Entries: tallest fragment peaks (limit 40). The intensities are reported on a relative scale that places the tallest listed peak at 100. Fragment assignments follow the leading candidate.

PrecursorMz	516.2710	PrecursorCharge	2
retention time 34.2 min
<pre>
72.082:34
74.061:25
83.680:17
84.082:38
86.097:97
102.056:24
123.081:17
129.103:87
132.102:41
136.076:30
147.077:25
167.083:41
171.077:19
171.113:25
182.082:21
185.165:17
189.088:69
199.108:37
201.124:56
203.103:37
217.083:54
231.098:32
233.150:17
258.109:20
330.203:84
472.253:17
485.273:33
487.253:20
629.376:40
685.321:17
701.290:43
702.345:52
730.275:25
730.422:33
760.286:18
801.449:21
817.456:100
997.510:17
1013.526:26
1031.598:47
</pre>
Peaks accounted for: y1 = 132.102, y2 = 233.150, y3 = 330.203, y7 = 801.449, b2 = 231.098, b4 = 487.253, b6 = 702.345, b6-NH3 = 685.321, a1 = 74.061, a2 = 203.103, internal KQSQ = 472.253, imm K-NH3 = 84.082, imm L/I = 86.097, imm E = 102.056
Sequence: TEKQSQPTL 99%
Theoretical neutral mass: 1030.5295 Da
Precursor error: -2.0 ppm
Cleavages seen: 5 of 8
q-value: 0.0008
Species: Homo sapiens
Stretches of unproven order: T1-E2, K3-Q4, S5-Q6

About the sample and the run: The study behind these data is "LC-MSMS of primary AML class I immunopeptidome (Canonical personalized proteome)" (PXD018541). Derived from Homo sapiens. Experimental condition: material: xenograft tumor from NSG mouse; clinical group: acute myeloid leukemia; extract: MHC class I peptides. Undigested sample; no protease applied. The mass spectrometer was Q Exactive HF.